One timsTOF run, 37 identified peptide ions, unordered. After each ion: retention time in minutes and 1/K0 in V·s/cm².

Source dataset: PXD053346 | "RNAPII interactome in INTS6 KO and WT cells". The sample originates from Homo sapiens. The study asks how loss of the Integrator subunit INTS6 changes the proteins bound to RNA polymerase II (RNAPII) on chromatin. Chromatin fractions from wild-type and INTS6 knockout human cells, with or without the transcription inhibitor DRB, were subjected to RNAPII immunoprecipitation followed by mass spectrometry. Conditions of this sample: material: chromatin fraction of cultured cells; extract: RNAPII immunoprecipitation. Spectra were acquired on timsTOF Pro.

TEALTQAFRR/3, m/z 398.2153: 16.3 min, 1/K0 0.731
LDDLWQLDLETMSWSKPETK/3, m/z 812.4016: 40.9 min, 1/K0 0.997
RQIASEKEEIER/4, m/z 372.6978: 7.8 min, 1/K0 0.718
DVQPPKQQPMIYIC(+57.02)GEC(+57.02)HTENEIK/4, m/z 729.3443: 22.7 min, 1/K0 0.953
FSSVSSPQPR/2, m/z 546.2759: 11.6 min, 1/K0 0.821
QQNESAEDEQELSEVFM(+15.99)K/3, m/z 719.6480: 28.1 min, 1/K0 0.951
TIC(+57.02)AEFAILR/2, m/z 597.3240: 32.1 min, 1/K0 0.903
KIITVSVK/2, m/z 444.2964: 13.5 min, 1/K0 0.796
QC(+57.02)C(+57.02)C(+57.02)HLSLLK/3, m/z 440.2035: 16.7 min, 1/K0 0.774
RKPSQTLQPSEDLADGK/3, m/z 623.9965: 11.8 min, 1/K0 0.814
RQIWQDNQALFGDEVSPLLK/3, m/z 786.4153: 35.0 min, 1/K0 0.927
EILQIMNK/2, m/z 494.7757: 23.9 min, 1/K0 0.814
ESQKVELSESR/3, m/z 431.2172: 8.8 min, 1/K0 0.749
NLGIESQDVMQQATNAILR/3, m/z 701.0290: 37.9 min, 1/K0 0.940
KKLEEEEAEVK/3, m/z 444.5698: 7.2 min, 1/K0 0.735
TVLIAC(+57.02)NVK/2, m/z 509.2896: 18.1 min, 1/K0 0.823
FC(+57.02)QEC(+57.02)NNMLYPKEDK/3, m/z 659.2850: 16.8 min, 1/K0 0.866
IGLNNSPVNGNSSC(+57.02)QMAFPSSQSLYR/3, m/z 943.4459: 30.3 min, 1/K0 0.995
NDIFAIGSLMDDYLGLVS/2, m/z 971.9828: 43.0 min, 1/K0 1.154
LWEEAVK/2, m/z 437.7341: 17.9 min, 1/K0 0.809
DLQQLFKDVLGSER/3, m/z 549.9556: 42.7 min, 1/K0 0.808
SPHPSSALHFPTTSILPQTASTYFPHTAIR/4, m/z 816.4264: 31.9 min, 1/K0 1.021
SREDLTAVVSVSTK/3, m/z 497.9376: 20.0 min, 1/K0 0.802
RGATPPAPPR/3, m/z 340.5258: 7.6 min, 1/K0 0.741
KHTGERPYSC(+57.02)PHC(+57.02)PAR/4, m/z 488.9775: 5.5 min, 1/K0 0.780
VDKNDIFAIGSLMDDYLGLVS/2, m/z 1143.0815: 42.9 min, 1/K0 1.269
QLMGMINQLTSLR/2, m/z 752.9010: 38.3 min, 1/K0 1.021
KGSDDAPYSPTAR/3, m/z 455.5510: 9.1 min, 1/K0 0.765
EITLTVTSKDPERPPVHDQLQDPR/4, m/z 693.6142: 19.1 min, 1/K0 0.952
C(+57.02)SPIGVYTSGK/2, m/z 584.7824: 17.3 min, 1/K0 0.880
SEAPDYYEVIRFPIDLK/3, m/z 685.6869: 38.4 min, 1/K0 0.915
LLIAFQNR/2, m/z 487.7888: 26.7 min, 1/K0 0.823
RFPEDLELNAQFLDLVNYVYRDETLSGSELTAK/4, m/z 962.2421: 42.8 min, 1/K0 1.109
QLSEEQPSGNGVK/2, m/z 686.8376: 9.6 min, 1/K0 0.923
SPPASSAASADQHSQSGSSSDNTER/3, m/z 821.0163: 6.5 min, 1/K0 0.891
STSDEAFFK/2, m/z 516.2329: 19.3 min, 1/K0 0.815
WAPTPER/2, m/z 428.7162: 12.9 min, 1/K0 0.751